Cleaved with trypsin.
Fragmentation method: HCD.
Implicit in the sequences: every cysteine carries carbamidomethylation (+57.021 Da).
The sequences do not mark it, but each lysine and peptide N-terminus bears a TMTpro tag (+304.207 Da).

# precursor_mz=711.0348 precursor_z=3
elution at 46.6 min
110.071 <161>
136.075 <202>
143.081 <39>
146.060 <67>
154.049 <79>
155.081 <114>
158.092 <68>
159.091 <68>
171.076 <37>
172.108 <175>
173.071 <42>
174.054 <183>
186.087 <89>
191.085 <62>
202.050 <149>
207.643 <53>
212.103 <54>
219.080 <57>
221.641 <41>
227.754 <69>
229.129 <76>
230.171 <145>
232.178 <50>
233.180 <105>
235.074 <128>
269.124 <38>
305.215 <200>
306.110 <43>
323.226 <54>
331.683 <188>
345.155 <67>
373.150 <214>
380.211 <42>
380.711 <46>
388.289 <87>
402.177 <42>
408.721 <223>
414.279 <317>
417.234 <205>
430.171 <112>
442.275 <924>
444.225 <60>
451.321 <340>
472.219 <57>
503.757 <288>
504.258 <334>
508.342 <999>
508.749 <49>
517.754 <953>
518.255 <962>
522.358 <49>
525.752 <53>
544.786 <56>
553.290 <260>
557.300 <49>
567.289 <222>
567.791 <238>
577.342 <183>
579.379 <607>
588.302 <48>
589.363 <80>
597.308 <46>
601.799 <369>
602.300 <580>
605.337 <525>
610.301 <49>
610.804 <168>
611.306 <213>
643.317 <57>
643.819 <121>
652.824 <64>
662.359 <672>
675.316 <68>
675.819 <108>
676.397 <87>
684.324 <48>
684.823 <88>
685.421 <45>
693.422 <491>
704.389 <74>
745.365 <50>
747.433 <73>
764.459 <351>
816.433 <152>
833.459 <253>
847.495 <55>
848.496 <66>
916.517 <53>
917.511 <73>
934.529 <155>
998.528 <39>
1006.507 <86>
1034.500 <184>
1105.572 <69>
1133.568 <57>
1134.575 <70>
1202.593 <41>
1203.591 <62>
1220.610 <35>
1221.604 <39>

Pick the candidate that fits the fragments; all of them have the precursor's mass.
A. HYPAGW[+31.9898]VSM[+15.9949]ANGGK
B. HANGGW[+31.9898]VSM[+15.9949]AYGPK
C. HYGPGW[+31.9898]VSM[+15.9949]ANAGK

C
The counts of b and y ions that match are 5 for A, 3 for B and 21 for C.

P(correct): 0.90
Fragment assignments: {"110.071": "imm(H)", "136.075": "imm(Y)", "155.081": "int GP", "158.092": "int AN-CO", "159.091": "imm(W)", "186.087": "int AN", "191.085": "int M[+15.9949]A-CO", "212.103": "int GPG", "219.080": "int M[+15.9949]A", "221.641": "b1++", "235.074": "int SM[+15.9949]", "305.215": "intact tag", "306.110": "int SM[+15.9949]A", "331.683": "b3++", "373.150": "int PGW[+31.9898]", "380.211": "b4++", "408.721": "b5++", "414.279": "a1", "430.171": "int GPGW[+31.9898]", "442.275": "b1", "451.321": "y1", "472.219": "int PGW[+31.9898]V", "508.342": "y2", "508.749": "b6-H2O++", "517.754": "b6++", "518.255": "b6++ 13C", "567.289": "b7++", "567.791": "b7++ 13C", "577.342": "a2", "579.379": "y3", "601.799": "b8-H2O++", "605.337": "b2", "610.804": "b8++", "611.306": "b8++ 13C", "662.359": "b3", "675.316": "b9-H2O++", "675.819": "b9-H2O++ 13C", "676.397": "y4-NH3", "684.324": "b9++", "693.422": "y4", "747.433": "y5-NH3", "764.459": "y5", "816.433": "b5", "847.495": "y6-CH4SO", "934.529": "y7-CH4SO", "998.528": "y7", "1006.507": "a6", "1034.500": "b6", "1105.572": "a7", "1133.568": "b7", "1134.575": "b7 13C", "1202.593": "b8-H2O", "1220.610": "b8", "1221.604": "b8 13C"}